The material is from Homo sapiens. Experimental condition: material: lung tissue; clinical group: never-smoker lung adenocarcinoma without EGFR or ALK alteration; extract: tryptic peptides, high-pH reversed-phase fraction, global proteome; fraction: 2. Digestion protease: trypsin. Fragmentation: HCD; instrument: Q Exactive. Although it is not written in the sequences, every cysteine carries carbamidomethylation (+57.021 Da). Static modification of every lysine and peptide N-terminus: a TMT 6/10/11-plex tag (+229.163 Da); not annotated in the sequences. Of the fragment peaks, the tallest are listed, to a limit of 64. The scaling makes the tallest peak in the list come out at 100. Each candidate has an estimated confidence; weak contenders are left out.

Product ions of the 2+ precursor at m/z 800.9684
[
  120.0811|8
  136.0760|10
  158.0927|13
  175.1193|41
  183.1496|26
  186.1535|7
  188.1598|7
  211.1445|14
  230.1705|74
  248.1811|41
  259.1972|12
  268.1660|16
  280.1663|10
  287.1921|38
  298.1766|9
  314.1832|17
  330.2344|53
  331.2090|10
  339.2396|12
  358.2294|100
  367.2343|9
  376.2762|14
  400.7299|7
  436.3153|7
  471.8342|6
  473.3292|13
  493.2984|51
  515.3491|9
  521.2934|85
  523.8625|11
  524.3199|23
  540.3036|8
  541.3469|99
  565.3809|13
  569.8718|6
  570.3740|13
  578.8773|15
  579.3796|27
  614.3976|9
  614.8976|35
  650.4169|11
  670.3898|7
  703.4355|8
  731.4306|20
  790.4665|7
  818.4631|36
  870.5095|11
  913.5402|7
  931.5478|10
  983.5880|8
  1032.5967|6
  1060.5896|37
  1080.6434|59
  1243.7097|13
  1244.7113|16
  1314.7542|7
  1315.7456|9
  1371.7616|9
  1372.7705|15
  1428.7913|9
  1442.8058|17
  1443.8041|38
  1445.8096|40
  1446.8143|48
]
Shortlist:
1) GAYPLSIEPIGVR 99%
Modified residues: only the fixed ones | Chemical formula: C71[13C]4H122N17[15N]O20 | Calculated monoisotopic mass: 1599.9187 Da | Matched intensity: 68% | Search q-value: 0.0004 | Protein: Ceruloplasmin (CP, P00450) | Organism: Homo sapiens
Peak labels: y1 = 175.1193, y3 = 331.2090, y5 = 541.3469, y6 = 670.3898, y8 = 870.5095, y9 = 983.5880, y10 = 1080.6434, y11 = 1243.7097, y12 = 1314.7542, b1 = 287.1921, b2 = 358.2294, b3 = 521.2934, b5 = 731.4306, b6 = 818.4631, b7 = 931.5478, b8 = 1060.5896, y1-NH3 = 158.0927, y3-NH3 = 314.1832, y5-NH3 = 524.3199, b7-H2O = 913.5402, a1 = 259.1972, a2 = 330.2344, a3 = 493.2984, a5 = 703.4355, a6 = 790.4665, a8 = 1032.5967, PL-CO internal = 183.1496, PL internal = 211.1445, PIG internal = 268.1660, PLS-H2O internal = 280.1663, PLS internal = 298.1766, PIGV internal = 367.2343, PLSIE internal = 540.3036, Imm-Y = 136.0760, whole tag = 230.1705, y11 isotope = 1244.7113